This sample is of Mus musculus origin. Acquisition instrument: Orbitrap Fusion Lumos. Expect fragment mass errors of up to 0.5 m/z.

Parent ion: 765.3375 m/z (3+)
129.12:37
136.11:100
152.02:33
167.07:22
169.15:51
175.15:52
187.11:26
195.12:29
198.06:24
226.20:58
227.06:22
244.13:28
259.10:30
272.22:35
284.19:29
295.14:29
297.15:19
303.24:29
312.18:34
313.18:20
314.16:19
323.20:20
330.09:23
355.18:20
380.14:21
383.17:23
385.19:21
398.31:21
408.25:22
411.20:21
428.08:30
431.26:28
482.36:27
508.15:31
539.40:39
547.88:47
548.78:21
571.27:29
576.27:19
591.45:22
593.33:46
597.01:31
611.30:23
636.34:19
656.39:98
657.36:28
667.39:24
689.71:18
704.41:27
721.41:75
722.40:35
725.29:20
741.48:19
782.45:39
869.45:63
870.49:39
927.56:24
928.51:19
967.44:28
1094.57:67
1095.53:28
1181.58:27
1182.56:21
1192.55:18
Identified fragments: y1 175.15; y2 303.24; y2++ 152.02; y3 431.26; y5 656.39; y8 967.44; y10 1192.55; y10++ 597.01; y6-H3PO4 725.29; y7-H3PO4 782.45; y8-H3PO4 869.45; y10-H3PO4++ 547.88; b4-H3PO4 408.25; b6-H3PO4 593.33; b7-H3PO4 721.41; b11-H2O++ or y11-H3PO4++ 591.45; y12++ or y13-H3PO4++ 689.71; y11-H3PO4 or b11-H2O 1181.58; y5 M+1 657.36; b7-H3PO4 M+1 722.40; y8-H3PO4 M+1 870.49
Sequences that fit:
* LS[+79.9663]PQGQQPVSPQSGS[+79.9663]PQQQR | 0.95
Chemical formula: C88H146N30O38P2
Calculated monoisotopic mass: 2292.9890 Da
Cleavages seen: 6 of 19
Protein match: Synapsin-3 (Syn3, Q8JZP2)
Protein positions: 460-479
Order not shown by the fragments: L1-S10, P11-Q12, S13-S15, P16-Q17